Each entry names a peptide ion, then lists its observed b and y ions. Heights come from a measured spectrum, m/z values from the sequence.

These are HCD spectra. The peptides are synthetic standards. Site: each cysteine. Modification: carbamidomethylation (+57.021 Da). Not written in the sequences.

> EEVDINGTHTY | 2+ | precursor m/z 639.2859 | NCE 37
<pre>
182.081 9 "y1+"
259.092 100 "b2+"
283.129 15 "y2+"
358.161 6 "b3+"
420.188 74 "y3+"
473.188 4 "b4+"
521.235 8 "y4+"
578.257 21 "y5+"
692.300 31 "y6+"
757.336 2 "b7+"
805.384 12 "y7+"
858.384 2 "b8+"
920.411 16 "y8+"
1019.479 6 "y9+"
</pre>

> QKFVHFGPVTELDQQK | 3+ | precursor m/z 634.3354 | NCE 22
<pre>
518.257 25 "y4+"
520.787 25 "b9++"
529.280 50 "y9++"
631.341 100 "y5+"
760.384 25 "y6+"
822.923 50 "y14++"
861.431 50 "y7+"
</pre>

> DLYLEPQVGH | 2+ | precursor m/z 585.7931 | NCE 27
<pre>
156.077 5 "y1+"
213.098 9 "y2+"
229.118 37 "b2+"
312.167 11 "y3+"
392.182 49 "b3+"
440.225 2 "y4+"
471.738 15 "y8++"
505.266 11 "b4+"
537.278 100 "y5+"
634.308 6 "b5+"
666.321 31 "y6+"
779.405 40 "y7+"
942.468 23 "y8+"
</pre>